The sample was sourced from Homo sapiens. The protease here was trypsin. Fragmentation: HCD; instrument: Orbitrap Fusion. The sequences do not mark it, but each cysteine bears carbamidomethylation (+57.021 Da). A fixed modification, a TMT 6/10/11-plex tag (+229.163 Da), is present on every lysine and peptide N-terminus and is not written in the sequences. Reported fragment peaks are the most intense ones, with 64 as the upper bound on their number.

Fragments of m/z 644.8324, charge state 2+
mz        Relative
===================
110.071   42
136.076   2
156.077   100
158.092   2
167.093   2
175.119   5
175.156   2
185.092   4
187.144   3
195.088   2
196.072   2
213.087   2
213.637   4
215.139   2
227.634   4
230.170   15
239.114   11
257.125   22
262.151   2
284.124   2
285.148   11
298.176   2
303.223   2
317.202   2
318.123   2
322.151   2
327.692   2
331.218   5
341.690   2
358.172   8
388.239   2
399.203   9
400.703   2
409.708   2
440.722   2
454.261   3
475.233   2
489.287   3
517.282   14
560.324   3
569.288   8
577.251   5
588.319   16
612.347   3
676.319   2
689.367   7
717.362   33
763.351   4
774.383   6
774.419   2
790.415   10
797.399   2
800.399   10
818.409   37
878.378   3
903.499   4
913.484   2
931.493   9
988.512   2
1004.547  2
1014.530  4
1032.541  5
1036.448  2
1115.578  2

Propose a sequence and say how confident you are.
{"TGEAETITTH": "very strong, 99%"}

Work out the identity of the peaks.
110.071 = H immonium, 156.077 = y1+, 187.144 = internal-TI-CO, 215.139 = internal-TI, 230.170 = cleaved tag, 239.114 = y2-H2O+, 257.125 = y2+, 303.223 = a1+, 331.218 = b1+, 358.172 = y3+, 388.239 = b2+, 489.287 = a3+, 517.282 = b3+, 560.324 = a4+, 588.319 = b4+, 689.367 = a5+, 717.362 = b5+, 790.415 = a6+, 800.399 = b6-H2O+, 818.409 = b6+, 903.499 = a7+, 913.484 = b7-H2O+, 931.493 = b7+, 1004.547 = a8+, 1014.530 = b8-H2O+, 1032.541 = b8+, 1115.578 = b9-H2O+